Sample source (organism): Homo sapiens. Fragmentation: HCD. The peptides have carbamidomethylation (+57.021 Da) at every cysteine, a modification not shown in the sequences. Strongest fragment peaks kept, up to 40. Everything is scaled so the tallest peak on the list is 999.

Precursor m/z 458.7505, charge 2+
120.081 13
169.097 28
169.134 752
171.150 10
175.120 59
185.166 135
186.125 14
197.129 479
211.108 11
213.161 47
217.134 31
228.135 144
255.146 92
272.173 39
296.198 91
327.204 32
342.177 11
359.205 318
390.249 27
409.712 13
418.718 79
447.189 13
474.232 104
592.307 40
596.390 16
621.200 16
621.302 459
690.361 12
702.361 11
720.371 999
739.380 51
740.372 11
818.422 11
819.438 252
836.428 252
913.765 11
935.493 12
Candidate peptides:
1) PVVFDSPR 99%
Theoretical neutral mass: 915.4814 Da; Precursor mass error: +5.5 ppm; Matched intensity: 79%
Fragment ions:
| m/z | ion |
|---|---|
| 720.37 | y6+ |
| 169.13 | a2+ |
| 197.13 | b2+ |
| 621.30 | y5+ |
| 359.21 | y3+ |
| 819.44 | y7+ |
| 474.23 | y4+ |
| 255.15 | y2-NH3+ |
| 296.20 | b3+ |
| 175.12 | y1+ |
| 272.17 | y2+ |
| 120.08 | imm. F |
| 447.19 | int FDSP |
| 342.18 | y3-NH3+ |
| 702.36 | y6-H2O+ |